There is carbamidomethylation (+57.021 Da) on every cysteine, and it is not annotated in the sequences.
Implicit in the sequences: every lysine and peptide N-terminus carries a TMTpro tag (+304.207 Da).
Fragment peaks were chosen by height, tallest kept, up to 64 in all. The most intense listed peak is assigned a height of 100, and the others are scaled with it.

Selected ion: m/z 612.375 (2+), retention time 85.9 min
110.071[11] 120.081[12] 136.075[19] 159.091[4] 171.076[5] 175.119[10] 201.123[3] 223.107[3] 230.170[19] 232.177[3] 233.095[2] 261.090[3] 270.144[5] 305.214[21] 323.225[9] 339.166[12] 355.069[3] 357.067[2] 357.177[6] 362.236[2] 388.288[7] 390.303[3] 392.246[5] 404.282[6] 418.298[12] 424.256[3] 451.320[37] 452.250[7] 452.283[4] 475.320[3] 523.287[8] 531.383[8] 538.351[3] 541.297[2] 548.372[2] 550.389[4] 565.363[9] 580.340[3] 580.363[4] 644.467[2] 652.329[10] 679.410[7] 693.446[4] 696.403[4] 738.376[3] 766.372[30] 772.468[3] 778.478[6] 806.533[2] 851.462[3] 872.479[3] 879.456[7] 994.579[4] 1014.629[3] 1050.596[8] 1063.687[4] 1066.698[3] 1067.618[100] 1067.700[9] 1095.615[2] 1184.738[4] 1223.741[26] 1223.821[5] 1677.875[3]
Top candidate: FQVVLTGR
Probability correct: 0.90
Elemental formula: C50[13C]7H95N13[15N]2O14; Monoisotopic mass: 1222.7358 Da; Share of listed intensity explained: 17%; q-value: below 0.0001; From protein: Anthrax toxin receptor 2 (Antxr2, Q6DFX2); Species: Mus musculus; Observed mass: 1222.735 Da; Stretches of unproven order: L5-G7
Peak assignments:
y1: 175.119
y7: 772.468
b1: 452.283
b2: 580.340
b3: 679.410
b4: 778.478
precursor: 1223.741
Imm-F: 120.081
cleaved tag: 305.214

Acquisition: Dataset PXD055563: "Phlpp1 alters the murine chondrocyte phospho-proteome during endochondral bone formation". The material is from Mus musculus. Experimental condition: material: chondrocytes; extract: total protein (unenriched); fraction: 06. Enzymatic digestion was performed using trypsin. For these measurements the instrument was Orbitrap Fusion Lumos.